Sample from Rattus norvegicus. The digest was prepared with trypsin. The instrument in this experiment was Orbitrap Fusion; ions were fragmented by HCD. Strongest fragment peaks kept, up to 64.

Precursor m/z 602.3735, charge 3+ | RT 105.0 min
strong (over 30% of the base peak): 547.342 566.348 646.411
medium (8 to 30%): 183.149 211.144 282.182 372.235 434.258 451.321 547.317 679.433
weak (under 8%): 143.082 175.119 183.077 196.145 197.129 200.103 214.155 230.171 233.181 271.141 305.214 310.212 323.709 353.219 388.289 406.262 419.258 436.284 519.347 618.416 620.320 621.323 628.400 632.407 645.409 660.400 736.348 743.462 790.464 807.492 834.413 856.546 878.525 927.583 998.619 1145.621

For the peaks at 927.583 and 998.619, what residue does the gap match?
A residue mass of 71.037, that of alanine (A), matches the observed gap of 71.036.

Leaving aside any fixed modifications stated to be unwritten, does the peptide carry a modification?
Yes, report a TMTpro tag on the N-terminus and a TMTpro tag on K11.

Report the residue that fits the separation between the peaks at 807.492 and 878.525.
The residue mass of alanine (A) is 71.037, which matches the gap of 71.033.

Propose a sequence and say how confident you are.
- (+304.21)-ELVPIAAQLDK(+304.21) | 99%

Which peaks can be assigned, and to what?
b3 (646.411) | b2 (547.342) | y2 (566.348) | int PI-CO (183.149) | b1 (434.258) | int PI (211.144) | y1 (451.321) | int PIA (282.182) | y3 (679.433) | cleaved tag (305.214) | a3 (618.416) | int AA (143.082) | int AQ (200.103) | b5 (856.546) | y4-NH3 (790.464) | a2 (519.347) | int VP (197.129) | int PIAA (353.219) | b3-H2O (628.400) | int AAQ (271.141) | y5 (878.525) | y4 (807.492) | b6 (927.583) | b7 (998.619) | int LVP (310.212) | b4 (743.462) | a1 (406.262)